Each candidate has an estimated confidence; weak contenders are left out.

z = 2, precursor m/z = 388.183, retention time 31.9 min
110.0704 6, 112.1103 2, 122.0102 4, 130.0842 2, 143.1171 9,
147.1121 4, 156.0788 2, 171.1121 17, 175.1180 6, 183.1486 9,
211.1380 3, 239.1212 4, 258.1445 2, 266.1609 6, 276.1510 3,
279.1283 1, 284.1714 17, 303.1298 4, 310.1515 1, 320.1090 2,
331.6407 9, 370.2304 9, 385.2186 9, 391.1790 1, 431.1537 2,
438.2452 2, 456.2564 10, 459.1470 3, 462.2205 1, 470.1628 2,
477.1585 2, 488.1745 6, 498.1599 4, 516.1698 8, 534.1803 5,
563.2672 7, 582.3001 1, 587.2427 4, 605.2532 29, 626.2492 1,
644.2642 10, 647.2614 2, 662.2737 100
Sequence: LGC[+45.9877]ATHK
Match confidence: 0.99
Mods: methylthio (MMTS) blocking on C3 | Formula: C31H54N10O9S2 | Matched intensity: 74% | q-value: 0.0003 | Protein's organism: Heligmosomoides polygyrus | Precursor neutral mass: 774.351 Da
Peak assignments:
ion	m/z
y1+	147.1121
y2+	284.1714
y3+	385.2186
y4+	456.2564
y5+	605.2532
y5++	303.1298
y6+	662.2737
y6++	331.6407
b2+	171.1121
b3+	320.1090
y1-NH3+	130.0842
y2-H2O+	266.1609
y4-H2O+	438.2452
y5-H2O+	587.2427
y6-H2O+	644.2642
a2+	143.1171
int(ATH)	310.1515
int(C[+45.9877]ATH)	459.1470
immonium H	110.0704

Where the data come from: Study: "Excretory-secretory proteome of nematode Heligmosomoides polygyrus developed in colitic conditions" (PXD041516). The origin of the sample is Heligmosomoides polygyrus bakeri. Sample conditions: material: excretory-secretory products; time: L4 stage (6 days post infection). The protein sample was treated with trypsin for digestion. Note that the instrument was LTQ Orbitrap Elite.